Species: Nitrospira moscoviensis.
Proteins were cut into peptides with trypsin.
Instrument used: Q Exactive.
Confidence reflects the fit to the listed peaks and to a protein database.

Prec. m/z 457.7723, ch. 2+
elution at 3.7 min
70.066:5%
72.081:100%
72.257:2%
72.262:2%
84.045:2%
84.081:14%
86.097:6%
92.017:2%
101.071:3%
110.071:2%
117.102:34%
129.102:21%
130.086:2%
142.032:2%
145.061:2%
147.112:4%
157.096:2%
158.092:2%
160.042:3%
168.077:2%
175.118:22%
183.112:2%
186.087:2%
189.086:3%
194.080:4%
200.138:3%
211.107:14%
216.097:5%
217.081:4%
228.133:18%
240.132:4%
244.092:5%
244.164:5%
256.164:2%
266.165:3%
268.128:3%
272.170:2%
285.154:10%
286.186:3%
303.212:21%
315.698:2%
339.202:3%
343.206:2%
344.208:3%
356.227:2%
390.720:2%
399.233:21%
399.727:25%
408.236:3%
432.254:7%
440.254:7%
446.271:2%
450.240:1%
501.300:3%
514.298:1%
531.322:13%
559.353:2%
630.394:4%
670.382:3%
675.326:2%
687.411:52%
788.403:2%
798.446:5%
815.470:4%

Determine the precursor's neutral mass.
913.530 Da. Working: subtract the proton mass 1.00728 from the m/z, then multiply by 2.

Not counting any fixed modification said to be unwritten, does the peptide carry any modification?
No reportable modification.

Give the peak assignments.
y1 +R 175.118, y2 +K 303.212, y3 +E 432.254, y4 +V 531.322, y4^2 266.165, y5 +V 630.394, y5^2 315.698, y6 +G 687.411, y6^2 344.208, y7 +Q 815.470, y7^2 408.236, b2 +VQ 228.133, b3 +G 285.154, y1-NH3 158.092, y2-NH3 286.186, y4-NH3 514.298, y6-NH3 670.382, y7-NH3 798.446, y7-H2O^2 399.233, y7-NH3^2 399.727, b2-NH3 211.107, b3-NH3 268.128, a2 200.138, internal GV-CO 129.102, internal GV 157.096, internal QG 186.087, internal GVV 256.164, imm V 72.081, imm E-H2O 84.045, imm K-NH3 84.081, imm Q 101.071

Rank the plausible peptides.
VQGVVEKR (99%)

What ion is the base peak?
At m/z 72.081: imm V, corresponding to the immonium ion of valine.

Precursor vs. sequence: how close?
With a calculated m/z of 457.7745, the error comes to -4.9 ppm.

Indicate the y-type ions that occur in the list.
y1, y2, y3, y4, y5, y6 and y7.